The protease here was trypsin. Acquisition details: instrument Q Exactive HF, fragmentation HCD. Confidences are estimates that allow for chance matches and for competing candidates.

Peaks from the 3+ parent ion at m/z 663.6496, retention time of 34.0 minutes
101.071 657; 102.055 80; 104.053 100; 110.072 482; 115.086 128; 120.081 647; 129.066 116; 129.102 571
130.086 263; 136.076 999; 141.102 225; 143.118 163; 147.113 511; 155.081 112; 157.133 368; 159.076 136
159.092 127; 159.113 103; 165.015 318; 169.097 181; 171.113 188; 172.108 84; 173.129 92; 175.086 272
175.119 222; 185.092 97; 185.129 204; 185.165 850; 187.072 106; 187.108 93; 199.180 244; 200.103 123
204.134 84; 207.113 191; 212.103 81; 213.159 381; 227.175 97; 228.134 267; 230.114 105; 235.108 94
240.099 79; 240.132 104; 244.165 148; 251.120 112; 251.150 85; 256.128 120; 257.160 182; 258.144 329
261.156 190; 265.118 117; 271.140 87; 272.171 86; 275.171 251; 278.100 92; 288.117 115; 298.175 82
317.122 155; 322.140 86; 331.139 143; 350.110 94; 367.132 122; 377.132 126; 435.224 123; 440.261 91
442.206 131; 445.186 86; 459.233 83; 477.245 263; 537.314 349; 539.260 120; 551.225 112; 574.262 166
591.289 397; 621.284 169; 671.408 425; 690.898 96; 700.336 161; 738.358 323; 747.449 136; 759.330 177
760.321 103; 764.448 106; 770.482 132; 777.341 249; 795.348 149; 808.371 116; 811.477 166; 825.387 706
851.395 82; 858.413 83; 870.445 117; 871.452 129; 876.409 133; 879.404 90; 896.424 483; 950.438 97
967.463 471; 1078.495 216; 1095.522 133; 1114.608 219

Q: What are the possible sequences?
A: LGYTGESSVQAASFNW(ox)QK
Est. probability: 0.90

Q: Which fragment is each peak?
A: {"101.071": "imm. Q", "102.055": "imm. E", "120.081": "imm. F", "129.102": "y1-H2O", "130.086": "y1-NH3", "136.076": "imm. Y", "143.118": "a2", "147.113": "y1", "159.092": "imm. W", "171.113": "b2", "212.103": "internal AAS-H2O", "230.114": "internal AAS", "257.160": "y2-H2O", "258.144": "y2-NH3", "271.140": "internal QAA", "275.171": "y2", "288.117": "internal TGE", "322.140": "internal GYT", "435.224": "b4", "445.186": "internal NW(ox)Q", "459.233": "y3-H2O", "477.245": "y3", "539.260": "y9-H2O++", "551.225": "internal SFNW(ox)", "574.262": "y4-NH3", "591.289": "y4", "621.284": "b6", "738.358": "y5", "777.341": "b8-H2O", "795.348": "b8", "825.387": "y6", "876.409": "b9-H2O", "879.404": "y7-NH3", "896.424": "y7", "950.438": "y8-NH3", "967.463": "y8", "1078.495": "y9-NH3", "1095.522": "y9"}

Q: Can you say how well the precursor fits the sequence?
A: That is an error of -0.3 ppm, since the calculated m/z is 663.6498.